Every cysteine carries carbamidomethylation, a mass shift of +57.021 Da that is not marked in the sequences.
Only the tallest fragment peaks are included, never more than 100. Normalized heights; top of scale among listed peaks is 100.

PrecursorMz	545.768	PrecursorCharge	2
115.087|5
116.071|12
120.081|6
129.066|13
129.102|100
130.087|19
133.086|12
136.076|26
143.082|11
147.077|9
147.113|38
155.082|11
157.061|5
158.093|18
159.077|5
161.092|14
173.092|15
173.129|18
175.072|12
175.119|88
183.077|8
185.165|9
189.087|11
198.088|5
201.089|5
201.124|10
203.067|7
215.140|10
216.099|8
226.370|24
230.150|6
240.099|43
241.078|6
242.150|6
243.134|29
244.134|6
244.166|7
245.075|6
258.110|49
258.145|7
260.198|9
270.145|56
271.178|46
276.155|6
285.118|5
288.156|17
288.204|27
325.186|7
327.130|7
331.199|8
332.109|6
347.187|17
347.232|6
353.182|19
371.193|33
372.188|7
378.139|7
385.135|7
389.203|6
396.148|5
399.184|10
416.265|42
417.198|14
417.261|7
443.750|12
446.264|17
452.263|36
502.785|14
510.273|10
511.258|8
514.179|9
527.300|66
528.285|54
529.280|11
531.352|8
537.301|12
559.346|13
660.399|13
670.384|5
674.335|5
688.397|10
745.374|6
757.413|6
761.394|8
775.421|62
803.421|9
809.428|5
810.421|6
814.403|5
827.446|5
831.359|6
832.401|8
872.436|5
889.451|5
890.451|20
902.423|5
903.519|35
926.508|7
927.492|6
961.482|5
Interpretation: EASDEIVAEK, 0.90
Formula: C45H75N11O20
Theoretical neutral mass: 1089.5190 Da
Matched intensity: 20%
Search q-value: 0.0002
Protein match: Protein WWC2 (WWC2, Q6AWC2)
Organism: Homo sapiens
Identified fragments:
| m/z | ion |
|---|---|
| 129.102 | y1-H2O |
| 130.087 | y1-NH3 |
| 147.113 | y1 |
| 173.092 | a2 |
| 183.077 | b2-H2O |
| 201.089 | b2 |
| 258.145 | y2-H2O |
| 276.155 | y2 |
| 347.187 | y3 |
| 385.135 | b4-H2O |
| 446.264 | y4 |
| 514.179 | b5-H2O |
| 559.346 | y5 |
| 670.384 | y6-H2O |
| 688.397 | y6 |
| 803.421 | y7 |
| 872.436 | y8-H2O |
| 890.451 | y8 |
| 961.482 | y9 |
Probably co-isolated: STKDELASLK (2+), giving b2 189.087, y2 260.198, y3 347.232, y5 531.352, y6 660.399, b6 674.335, b7 745.374, y7 775.421, y8 903.519

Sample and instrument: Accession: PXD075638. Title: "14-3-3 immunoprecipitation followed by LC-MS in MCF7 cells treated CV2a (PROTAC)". Sample from Homo sapiens. The study tests whether a molecular glue-based PROTAC (CV2a), linking a 14-3-3/ERα stabilizer to a VHL ligand, stabilizes the 14-3-3/ERα complex in cells. MCF7 cells were treated with vehicle (DMSO) or 10 µM CV2a for 6 or 24 h, and endogenous 14-3-3 was immunoprecipitated and its interactors were profiled by label-free LC-MS/MS. Recorded for this sample: strain: MCF7; material: cells; extract: pan-14-3-3 immunoprecipitation. Proteins were digested with trypsin. Spectra were recorded on Orbitrap Exploris 480 using HCD fragmentation.